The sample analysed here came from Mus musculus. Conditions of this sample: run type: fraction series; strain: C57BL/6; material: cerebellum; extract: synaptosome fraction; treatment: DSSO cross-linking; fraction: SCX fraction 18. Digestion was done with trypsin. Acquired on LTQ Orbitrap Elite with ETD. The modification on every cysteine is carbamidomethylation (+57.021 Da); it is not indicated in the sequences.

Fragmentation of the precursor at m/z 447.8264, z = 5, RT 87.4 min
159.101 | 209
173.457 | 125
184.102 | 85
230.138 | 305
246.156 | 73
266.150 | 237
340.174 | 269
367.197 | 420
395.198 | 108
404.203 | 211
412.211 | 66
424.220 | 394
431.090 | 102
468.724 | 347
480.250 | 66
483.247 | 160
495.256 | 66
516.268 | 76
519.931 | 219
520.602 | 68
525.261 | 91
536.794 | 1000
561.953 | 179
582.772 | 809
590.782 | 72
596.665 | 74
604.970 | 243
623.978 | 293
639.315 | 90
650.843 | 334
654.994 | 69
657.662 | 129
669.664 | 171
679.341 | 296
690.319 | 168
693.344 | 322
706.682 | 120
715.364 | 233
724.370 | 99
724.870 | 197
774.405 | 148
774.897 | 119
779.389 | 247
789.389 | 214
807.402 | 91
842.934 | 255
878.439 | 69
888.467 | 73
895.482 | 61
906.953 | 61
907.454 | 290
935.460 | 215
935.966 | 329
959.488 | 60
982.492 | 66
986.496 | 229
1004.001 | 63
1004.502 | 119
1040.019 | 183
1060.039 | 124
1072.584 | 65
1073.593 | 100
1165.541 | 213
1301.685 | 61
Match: TFTGEHVVALMPEAGSPQHAR
Confidence: secure
Modified residues: none | Theoretical neutral mass: 2234.0902 Da | Matched intensity: 77% | Cleavages seen: 17 of 20 | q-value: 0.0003 | Protein match: Ganglioside-induced differentiation-associated protein 1-like 1 (Gdap1l1, Q8VE33) | Species: Mus musculus | Precursor neutral mass: 2234.096 Da | Order not shown by the fragments: M11-P12, A14-G15, S16-P17
Fragment matches: 159.101 -> z1 | 184.102 -> z3++ | 230.138 -> z2 | 246.156 -> y2 | 266.150 -> c2 | 340.174 -> z6++ | 367.197 -> c3 | 395.198 -> c7++ | 404.203 -> z8++ | 424.220 -> c4 | 468.724 -> z9++ | 480.250 -> c9++ | 483.247 -> z14+++ | 495.256 -> z4 | 516.268 -> z15+++ | 536.794 -> c10++ | 561.953 -> z16+++ | 582.772 -> z11++ | 604.970 -> z17+++ | 623.978 -> z18+++ | 639.315 -> z12++ | 650.843 -> c12++ | 657.662 -> z19+++ | 669.664 -> c19+++ | 679.341 -> z6 | 690.319 -> c6 | 693.344 -> c20+++ | 706.682 -> z20+++ | 715.364 -> c13++ | 724.370 -> z14++ | 779.389 -> c15++ | 789.389 -> c7 | 807.402 -> z8 | 888.467 -> c8 | 906.953 -> z17++ | 935.460 -> c18++ | 935.966 -> c18++ 13C | 959.488 -> c9 | 1004.001 -> c19++ | 1004.502 -> c19++ 13C | 1072.584 -> c10 | 1165.541 -> z11+H